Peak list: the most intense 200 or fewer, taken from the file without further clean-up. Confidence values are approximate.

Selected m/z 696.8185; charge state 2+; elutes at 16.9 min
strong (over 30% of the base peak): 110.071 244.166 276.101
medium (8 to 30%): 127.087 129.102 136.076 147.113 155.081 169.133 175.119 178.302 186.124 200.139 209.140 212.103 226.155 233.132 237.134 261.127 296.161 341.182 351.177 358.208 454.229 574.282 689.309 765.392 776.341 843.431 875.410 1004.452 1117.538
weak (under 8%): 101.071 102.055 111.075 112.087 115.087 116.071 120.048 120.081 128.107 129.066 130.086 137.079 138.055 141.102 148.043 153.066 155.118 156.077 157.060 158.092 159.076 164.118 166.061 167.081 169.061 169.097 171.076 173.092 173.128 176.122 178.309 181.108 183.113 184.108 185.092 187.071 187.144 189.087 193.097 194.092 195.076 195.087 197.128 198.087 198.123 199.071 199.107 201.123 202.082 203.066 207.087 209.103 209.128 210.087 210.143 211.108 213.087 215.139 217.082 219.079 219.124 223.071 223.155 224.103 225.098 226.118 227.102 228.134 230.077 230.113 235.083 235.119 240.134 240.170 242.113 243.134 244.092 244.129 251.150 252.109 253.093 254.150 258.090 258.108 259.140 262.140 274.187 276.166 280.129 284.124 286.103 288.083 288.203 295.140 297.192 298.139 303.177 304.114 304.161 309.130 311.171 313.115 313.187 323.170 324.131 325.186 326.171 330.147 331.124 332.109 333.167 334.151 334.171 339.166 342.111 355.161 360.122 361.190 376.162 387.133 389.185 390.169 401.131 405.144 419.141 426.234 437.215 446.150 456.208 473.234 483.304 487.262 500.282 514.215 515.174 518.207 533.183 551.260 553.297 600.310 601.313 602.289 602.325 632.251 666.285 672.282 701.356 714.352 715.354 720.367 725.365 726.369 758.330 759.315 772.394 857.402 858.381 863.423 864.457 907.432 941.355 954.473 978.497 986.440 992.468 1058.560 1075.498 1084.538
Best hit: GAM[Oxidation]LEVSDTDNPK [99%]
Modified residues: oxidation on M3
Chemical formula: C56H93N15O24S
Error: -1.0 ppm
Intensity explained: 34%
Bond coverage: 11 of 12
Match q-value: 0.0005
Source protein: Carbonic anhydrase (O3P69_006338, A0AAW0U2T6)
Position in protein: 593-605
Cleavage: one end was not made by the enzyme
Order not fixed by the main ion series: G1-A2
Labelled peaks:
  147.113 y1 +K
  244.166 y2 +P
  358.208 y3 +N
  473.234 y4 +D
  574.282 y5 +T
  689.309 y6 +D
  776.341 y7 +S
  875.410 y8 +V
  1004.452 y9 +E
  1117.538 y10 +L
  129.066 b2 +GA
  276.101 b3 +M[Oxidation]
  389.185 b4 +L
  129.102 y1-H2O
  130.086 y1-NH3
  226.155 y2-H2O
  341.182 y3-NH3
  456.208 y4-NH3
  672.282 y6-NH3
  758.330 y7-H2O
  759.315 y7-NH3
  857.402 y8-H2O
  858.381 y8-NH3
  986.440 y9-H2O
  212.103 b3-CH4SO
  258.090 b3-H2O
  325.186 b4-CH4SO
  454.229 b5-CH4SO
  553.297 b6-CH4SO
  101.071 a2
  361.190 a4
  286.103 int SDT-H2O
  304.114 int SDT
  313.115 int TDN-H2O
  331.124 int TDN
  332.109 int DTD
  390.169 int M[Oxidation]LE
  419.141 int SDTD
  446.150 int DTDN
  102.055 E immonium

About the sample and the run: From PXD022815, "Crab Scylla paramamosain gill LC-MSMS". Derived from Scylla paramamosain. Proteins were cut into peptides with trypsin. Data were collected with HCD fragmentation on Orbitrap Fusion Lumos.